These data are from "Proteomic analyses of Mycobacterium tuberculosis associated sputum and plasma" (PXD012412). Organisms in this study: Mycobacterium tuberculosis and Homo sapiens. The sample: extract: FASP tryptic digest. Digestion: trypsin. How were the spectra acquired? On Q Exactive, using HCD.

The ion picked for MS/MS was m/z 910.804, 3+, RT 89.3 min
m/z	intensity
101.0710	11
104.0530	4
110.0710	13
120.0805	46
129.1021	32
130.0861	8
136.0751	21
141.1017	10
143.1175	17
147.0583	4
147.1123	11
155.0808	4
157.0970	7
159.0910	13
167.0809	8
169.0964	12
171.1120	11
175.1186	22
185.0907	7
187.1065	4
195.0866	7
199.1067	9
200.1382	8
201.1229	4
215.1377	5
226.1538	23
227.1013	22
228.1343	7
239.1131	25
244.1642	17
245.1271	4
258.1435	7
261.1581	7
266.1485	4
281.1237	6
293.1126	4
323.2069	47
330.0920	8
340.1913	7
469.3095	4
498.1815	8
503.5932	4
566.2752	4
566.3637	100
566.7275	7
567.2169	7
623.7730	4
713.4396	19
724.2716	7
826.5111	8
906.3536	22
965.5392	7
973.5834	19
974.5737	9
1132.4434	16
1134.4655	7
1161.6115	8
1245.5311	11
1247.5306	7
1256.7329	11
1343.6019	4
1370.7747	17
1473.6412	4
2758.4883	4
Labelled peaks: 147.1123 is y1, 244.1642 is y2, 469.3095 is y4, 566.3637 is y5, 826.5111 is y7, 973.5834 is y8, 1256.7329 is y11, 1370.7747 is y13, 239.1131 is b2, 1134.4655 is b11, 129.1021 is y1-H2O, 130.0861 is y1-NH3, 226.1538 is y2-H2O, 228.1343 is int(LGG), 266.1485 is int(PAP), 323.2069 is int(PPK), 110.0710 is imm. H, 120.0805 is imm. F
Proposed peptides:
#1 THTCPPCPAPELLGGPSVFLFPPKPK (good)
Modified residues: none | Explained intensity: 50% | Bond coverage: 10 of 25 | Neutral mass: 2729.390 Da | Order taken from the database: T1-H2, T3-E11, P16-V18, L20-F21, P23-K24